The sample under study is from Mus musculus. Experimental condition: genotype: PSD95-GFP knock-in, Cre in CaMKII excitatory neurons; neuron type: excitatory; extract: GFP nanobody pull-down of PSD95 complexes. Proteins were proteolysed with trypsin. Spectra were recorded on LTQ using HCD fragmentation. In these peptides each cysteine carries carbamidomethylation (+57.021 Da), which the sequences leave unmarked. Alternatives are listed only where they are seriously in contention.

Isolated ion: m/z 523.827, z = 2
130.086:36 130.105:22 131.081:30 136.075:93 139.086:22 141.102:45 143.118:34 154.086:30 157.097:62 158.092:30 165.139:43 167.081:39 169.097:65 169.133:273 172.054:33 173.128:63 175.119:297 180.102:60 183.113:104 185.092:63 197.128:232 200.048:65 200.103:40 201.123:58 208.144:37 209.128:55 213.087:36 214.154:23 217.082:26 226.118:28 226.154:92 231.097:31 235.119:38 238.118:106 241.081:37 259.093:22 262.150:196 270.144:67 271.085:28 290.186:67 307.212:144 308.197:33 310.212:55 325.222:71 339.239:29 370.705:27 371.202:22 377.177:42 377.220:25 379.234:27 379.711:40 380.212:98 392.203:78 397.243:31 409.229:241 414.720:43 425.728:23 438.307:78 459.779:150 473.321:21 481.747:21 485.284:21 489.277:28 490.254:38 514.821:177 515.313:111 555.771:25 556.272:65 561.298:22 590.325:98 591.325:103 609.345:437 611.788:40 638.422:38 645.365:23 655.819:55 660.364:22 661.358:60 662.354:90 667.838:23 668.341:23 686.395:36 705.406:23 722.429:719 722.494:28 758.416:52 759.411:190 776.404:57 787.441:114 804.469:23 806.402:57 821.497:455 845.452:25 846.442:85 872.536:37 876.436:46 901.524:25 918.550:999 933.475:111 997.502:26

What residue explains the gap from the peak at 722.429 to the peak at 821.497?
With a residue mass of 99.068, valine (V) matches the gap of 99.068.

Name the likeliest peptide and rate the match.
KPVLSLPHR
Probability correct: 99%

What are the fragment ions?
y_1 at 175.119, y_3 at 409.229, y_5 at 609.345, y_6 at 722.429, y_7 at 821.497, y_8 at 918.550, y_8++ at 459.779, b_2 at 226.154, b_3 at 325.222, b_4 at 438.307, b_6 at 638.422, b_8 at 872.536, y_1-NH3 at 158.092, y_3-NH3 at 392.203, y_6-NH3 at 705.406, y_7-NH3 at 804.469, y_8-NH3 at 901.524, b_2-H2O at 208.144, b_2-NH3 at 209.128, b_3-H2O at 307.212, b_3-NH3 at 308.197, prec-H2O++ at 514.821, prec-NH3++ at 515.313, int. PV-CO at 169.133, int. LS-CO at 173.128, int. LS-H2O at 183.113, int. PV at 197.128, int. LS at 201.123, int. PH at 235.119, int. PVL at 310.212, int. PVLS at 397.243

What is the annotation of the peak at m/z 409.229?
Ion: y_3. m/z: 409.229. Corresponds to the last 3 residues (PHR), charge 1+.

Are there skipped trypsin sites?
Zero.

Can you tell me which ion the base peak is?
The annotation at m/z 918.550 is y_8, which stands for the last 8 residues (PVLSLPHR), charge 1+.

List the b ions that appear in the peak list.
b2, b3, b4, b6 and b8.